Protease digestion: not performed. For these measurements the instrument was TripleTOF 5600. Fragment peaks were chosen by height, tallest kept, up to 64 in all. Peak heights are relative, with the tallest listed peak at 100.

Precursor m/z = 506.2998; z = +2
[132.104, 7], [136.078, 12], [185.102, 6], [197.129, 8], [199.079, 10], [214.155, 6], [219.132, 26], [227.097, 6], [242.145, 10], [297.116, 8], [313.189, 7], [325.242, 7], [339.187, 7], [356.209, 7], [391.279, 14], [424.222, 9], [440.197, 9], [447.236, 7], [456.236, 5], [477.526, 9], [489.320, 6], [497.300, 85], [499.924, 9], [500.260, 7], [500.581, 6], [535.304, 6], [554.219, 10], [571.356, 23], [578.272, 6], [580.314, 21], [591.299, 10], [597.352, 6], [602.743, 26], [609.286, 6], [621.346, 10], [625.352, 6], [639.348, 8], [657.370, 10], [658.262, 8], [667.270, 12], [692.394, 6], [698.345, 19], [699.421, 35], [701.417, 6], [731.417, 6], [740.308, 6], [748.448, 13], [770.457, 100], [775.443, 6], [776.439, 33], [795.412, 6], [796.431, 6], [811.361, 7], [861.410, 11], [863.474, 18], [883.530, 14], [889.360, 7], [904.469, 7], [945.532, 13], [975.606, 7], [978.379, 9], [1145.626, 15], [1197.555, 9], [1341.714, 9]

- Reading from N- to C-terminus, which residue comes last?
  That is leucine or isoleucine (L/I).

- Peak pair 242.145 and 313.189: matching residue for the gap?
  It works out to 71.044, which fits alanine (A) (residue mass 71.037).

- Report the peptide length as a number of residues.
  It has 9 residues.

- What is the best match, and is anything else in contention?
  QLAQRPVSL (0.99)

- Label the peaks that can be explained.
  132.104 -> y_1, 197.129 -> internal-PV, 214.155 -> a_2, 219.132 -> y_2, 242.145 -> b_2, 313.189 -> b_3, 339.187 -> b_6-NH3++, 356.209 -> internal-AQR, 424.222 -> b_4-NH3, 497.300 -> precursor-H2O++, 571.356 -> y_5, 580.314 -> b_5-NH3, 597.352 -> b_5, 699.421 -> y_6, 770.457 -> y_7, 775.443 -> b_7-H2O, 776.439 -> b_7-NH3, 863.474 -> b_8-NH3, 883.530 -> y_8

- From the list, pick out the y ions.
  y1, y2, y5, y6, y7 and y8.

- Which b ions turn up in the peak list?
  b2, b3 and b5.